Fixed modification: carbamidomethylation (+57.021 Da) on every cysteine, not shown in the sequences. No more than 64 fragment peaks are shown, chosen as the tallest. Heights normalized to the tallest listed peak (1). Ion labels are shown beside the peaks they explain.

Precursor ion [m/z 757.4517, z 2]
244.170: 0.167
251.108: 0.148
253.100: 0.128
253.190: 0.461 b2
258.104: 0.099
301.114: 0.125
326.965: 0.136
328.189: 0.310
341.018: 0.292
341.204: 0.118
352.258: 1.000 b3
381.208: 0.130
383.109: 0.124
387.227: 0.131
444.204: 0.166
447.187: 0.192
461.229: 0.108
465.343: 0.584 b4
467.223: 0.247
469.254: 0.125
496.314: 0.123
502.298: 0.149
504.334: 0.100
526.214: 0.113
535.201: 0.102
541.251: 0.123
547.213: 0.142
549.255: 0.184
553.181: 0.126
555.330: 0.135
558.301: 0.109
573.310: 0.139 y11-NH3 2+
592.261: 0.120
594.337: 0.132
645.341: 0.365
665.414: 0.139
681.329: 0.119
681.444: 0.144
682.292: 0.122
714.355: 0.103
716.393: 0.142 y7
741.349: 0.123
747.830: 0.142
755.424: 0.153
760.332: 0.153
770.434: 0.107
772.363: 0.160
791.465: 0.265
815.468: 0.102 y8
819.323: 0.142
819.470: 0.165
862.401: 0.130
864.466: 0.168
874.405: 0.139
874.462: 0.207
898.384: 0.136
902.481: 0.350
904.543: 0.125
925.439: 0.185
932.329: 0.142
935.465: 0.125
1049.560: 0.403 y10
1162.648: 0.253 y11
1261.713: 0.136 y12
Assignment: [Delta:H(2)C(2)]-LLVLFSVTNSGLPK (prob. 90%)
PTMs: an acetaldehyde adduct on the N-terminus
Theoretical neutral mass: 1512.8916 Da
Matched intensity: 27%
Observed mass: 1512.889 Da

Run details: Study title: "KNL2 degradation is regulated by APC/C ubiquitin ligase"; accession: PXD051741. Sample organism: Arabidopsis thaliana. Cleavage enzyme: trypsin. The spectra were recorded on maXis.